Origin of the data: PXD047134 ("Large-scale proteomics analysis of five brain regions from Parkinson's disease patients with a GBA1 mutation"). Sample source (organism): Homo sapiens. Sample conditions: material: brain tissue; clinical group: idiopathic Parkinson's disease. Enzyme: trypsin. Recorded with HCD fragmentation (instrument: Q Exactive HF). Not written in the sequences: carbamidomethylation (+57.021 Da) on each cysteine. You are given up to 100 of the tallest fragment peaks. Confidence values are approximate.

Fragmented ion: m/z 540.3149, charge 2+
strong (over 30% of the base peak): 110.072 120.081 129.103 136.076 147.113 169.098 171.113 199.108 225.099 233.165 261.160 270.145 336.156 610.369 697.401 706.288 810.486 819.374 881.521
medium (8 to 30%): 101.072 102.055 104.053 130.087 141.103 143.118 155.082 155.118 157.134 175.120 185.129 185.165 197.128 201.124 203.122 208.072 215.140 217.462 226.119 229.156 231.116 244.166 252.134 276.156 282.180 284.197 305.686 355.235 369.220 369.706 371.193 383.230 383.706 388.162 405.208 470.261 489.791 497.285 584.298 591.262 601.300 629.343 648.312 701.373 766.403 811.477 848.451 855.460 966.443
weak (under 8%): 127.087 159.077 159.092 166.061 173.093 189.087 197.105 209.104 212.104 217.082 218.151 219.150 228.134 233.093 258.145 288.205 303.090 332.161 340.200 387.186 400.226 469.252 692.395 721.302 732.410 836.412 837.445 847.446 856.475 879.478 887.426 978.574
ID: TPALSPQRPL, probability 99%
Mods: none | Theoretical neutral mass: 1078.6135 Da | Precursor mass error: +1.6 ppm | Share of listed intensity explained: 29% | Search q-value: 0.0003 | Protein's organism: Homo sapiens | Neutral mass: 1078.615 Da
Fragment ions:
101.072  immonium Q
171.113  a2
199.108  b2
229.156  y2
252.134  b3-H2O
270.145  b3
282.180  PAL internal
305.686  y5²⁺
340.200  y6-H2O²⁺
355.235  a4
383.230  b4
469.252  SPQR internal
470.261  b5
489.791  y9²⁺
610.369  y5
697.401  y6
810.486  y7
881.521  y8
978.574  y9